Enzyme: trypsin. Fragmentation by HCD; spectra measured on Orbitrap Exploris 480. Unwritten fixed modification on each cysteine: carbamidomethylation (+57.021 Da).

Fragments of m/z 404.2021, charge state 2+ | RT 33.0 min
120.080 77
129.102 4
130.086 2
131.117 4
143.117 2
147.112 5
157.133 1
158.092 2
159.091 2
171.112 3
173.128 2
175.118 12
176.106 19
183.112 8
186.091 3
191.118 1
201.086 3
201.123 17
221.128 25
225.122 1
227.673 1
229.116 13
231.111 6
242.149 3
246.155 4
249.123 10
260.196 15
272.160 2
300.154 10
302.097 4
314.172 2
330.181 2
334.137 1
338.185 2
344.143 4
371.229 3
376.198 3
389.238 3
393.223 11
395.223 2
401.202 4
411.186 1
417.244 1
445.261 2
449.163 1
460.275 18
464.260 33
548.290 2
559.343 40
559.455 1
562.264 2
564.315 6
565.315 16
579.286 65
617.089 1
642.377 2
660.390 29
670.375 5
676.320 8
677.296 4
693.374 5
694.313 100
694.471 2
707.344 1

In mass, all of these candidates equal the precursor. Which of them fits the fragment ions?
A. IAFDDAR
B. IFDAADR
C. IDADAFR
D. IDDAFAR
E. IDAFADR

Candidate D, IDDAFAR.

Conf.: confident, 99%
Matched peaks:
175.118 y1 +R
246.155 y2 +A
393.223 y3 +F
464.260 y4 +A
579.286 y5 +D
694.313 y6 +D
229.116 b2 +ID
344.143 b3 +D
158.092 y1-NH3
376.198 y3-NH3
562.264 y5-NH3
201.123 a2
302.097 int. DDA
334.137 int. DAF
449.163 int. DDAF
120.080 imm. F